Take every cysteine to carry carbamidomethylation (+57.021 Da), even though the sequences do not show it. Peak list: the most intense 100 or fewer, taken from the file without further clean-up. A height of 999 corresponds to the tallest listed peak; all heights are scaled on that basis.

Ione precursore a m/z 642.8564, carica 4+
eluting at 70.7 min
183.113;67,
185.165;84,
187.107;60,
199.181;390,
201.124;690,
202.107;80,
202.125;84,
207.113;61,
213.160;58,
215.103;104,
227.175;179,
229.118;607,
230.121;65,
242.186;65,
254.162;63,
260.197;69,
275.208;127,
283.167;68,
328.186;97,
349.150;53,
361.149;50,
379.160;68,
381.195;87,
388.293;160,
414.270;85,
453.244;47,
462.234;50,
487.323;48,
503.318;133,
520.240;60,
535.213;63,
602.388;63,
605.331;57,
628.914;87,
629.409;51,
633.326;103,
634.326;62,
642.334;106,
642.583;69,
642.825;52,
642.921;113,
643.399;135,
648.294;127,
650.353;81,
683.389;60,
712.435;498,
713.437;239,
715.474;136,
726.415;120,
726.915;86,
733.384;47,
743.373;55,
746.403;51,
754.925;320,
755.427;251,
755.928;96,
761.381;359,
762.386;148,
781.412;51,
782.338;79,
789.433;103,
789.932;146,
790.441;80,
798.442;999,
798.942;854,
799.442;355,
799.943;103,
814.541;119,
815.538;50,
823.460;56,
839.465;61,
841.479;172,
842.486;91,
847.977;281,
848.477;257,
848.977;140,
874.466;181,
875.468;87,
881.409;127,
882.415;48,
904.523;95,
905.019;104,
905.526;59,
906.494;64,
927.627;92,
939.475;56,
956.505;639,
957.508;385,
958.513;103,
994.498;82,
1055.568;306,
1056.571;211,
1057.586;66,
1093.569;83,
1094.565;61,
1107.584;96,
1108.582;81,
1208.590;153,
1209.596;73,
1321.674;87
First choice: LIADGYQLVSGGTDNHLVLVDLKK, 0.99
PTMs: none | Molecular formula: C115H190N30O36 | Theoretical neutral mass: 2567.3959 Da | Mass error: +0.2 ppm | Explained intensity: 69% | Bond coverage: 14 of 23 | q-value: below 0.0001 | Protein's organism: Ectocarpus siliculosus | Precursor neutral mass: 2567.396 Da | Stretches of unproven order: A3-Y6, G12-H16
Interpreted peaks: 275.208 -> y2, 388.293 -> y3, 503.318 -> y4, 602.388 -> y5, 715.474 -> y6, 814.541 -> y7, 927.627 -> y8, 726.415 -> y13++, 754.925 -> y14++, 798.442 -> y15++, 847.977 -> y16++, 904.523 -> y17++, 781.412 -> y22+++, 227.175 -> b2, 633.326 -> b6, 761.381 -> b7, 874.466 -> b8, 746.403 -> y14-NH3++, 789.433 -> y15-H2O++, 789.932 -> y15-NH3++, 839.465 -> y16-NH3++, 743.373 -> b7-H2O, 956.505 -> b9-NH3, 199.181 -> a2, 605.331 -> a6, 733.384 -> a7, 185.165 -> LV-CO internal, 187.107 -> VS internal, 201.124 -> DL-CO internal, 213.160 -> LV internal, 215.103 -> VD internal, 229.118 -> DL internal, 242.186 -> LK internal, 328.186 -> LVD internal, 349.150 -> GYQ internal, 462.234 -> GYQL internal, 202.125 -> DL-CO internal M+1, 230.121 -> DL internal M+1, 634.326 -> b6 M+1, 726.915 -> y13++ M+1, 755.427 -> y14++ M+1, 755.928 -> y14++ M+2, 762.386 -> b7 M+1, 790.441 -> y15-NH3++ M+1, 798.942 -> y15++ M+1, 799.442 -> y15++ M+2, 799.943 -> y15++ M+3, 815.538 -> y7 M+1, 848.477 -> y16++ M+1, 848.977 -> y16++ M+2, 875.468 -> b8 M+1, 905.019 -> y17++ M+1, 905.526 -> y17++ M+2, 957.508 -> b9-NH3 M+1, 958.513 -> b9-NH3 M+2

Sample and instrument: Organism(s): Ectocarpus siliculosus. Digestion: trypsin. Instrument used: Q Exactive HF-X. Fragmentation used: HCD.